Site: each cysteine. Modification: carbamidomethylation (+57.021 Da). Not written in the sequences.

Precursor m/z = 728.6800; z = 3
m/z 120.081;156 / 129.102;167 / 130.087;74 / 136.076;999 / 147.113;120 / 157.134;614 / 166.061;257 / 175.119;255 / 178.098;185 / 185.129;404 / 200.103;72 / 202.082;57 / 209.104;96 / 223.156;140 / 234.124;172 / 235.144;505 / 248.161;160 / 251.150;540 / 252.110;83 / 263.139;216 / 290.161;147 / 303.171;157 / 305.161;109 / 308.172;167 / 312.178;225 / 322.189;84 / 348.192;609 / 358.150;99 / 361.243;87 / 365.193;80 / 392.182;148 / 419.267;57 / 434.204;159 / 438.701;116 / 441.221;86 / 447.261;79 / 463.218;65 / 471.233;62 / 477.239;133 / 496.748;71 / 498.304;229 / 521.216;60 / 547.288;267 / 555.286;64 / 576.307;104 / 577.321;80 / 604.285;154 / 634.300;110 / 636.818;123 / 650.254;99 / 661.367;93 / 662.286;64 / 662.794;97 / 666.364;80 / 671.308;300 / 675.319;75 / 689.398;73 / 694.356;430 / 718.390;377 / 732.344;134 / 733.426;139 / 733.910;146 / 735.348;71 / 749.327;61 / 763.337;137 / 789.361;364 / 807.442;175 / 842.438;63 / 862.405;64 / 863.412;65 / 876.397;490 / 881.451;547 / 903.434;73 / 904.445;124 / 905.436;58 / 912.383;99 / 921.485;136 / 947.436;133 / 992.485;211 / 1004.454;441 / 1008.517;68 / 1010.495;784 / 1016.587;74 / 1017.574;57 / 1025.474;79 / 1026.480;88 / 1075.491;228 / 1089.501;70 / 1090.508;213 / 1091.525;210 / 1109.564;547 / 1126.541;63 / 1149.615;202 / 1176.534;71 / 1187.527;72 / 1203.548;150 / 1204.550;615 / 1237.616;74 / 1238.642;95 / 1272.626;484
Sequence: [+42.0106]-YVELFLNSTAGASGGAYEHR 99%
Precursor mass error: -4.7 ppm; Bond coverage: 13 of 19; Observed mass: 2183.018 Da; Residues whose order the peaks leave open: Y1-N7
Identified fragments:
imm. F 120.081
imm. Y 136.076
y1 175.119
int AGA 200.103
int SGG 202.082
y2 312.178
y8(2+) 438.701
y3 441.221
y4 604.285
y5 675.319
y6 732.344
y7 789.361
y8 876.397
b7-NH3 904.445
b7 921.485
y9 947.436
y10 1004.454
b8 1008.517
y11 1075.491
b9 1109.564
y12 1176.534
b11 1237.616
Likely also present: IHNGESMSYLFR/2 at m/z 727.35, with b2 251.150, y2 322.189, b3 365.193, y7 903.434, y9 1089.501, y10 1203.548

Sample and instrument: organism=Homo sapiens. Sample details: run type: fraction series; strain: HEK293; material: cells; dose: 250 µg peptide; fraction: 06. The proteins were cleaved with trypsin. Fragmentation mode: HCD.